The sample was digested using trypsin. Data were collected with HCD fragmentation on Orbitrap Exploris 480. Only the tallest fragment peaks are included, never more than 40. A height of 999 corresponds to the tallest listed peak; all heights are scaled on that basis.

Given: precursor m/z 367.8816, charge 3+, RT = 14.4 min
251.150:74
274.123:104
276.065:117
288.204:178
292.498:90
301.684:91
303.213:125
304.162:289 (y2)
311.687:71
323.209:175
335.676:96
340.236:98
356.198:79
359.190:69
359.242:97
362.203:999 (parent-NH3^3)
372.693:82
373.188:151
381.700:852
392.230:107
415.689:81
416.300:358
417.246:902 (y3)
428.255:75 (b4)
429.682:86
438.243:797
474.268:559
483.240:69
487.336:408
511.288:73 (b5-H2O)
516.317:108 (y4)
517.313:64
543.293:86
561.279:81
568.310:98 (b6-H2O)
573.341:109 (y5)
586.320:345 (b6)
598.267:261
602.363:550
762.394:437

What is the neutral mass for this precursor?
The expression (m/z − 1.00728) × 3 evaluates to 1100.623 Da.

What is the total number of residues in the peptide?
Residues: 10.

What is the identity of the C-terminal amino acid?
Arginine (R).

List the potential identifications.
KLADTGVLER - very high, 99%
Likely also present: QVLC(cam)DALRK/3 at m/z 368.20, with y2 303.213, y3 416.300, y4 487.336, y5 602.363, y6 762.394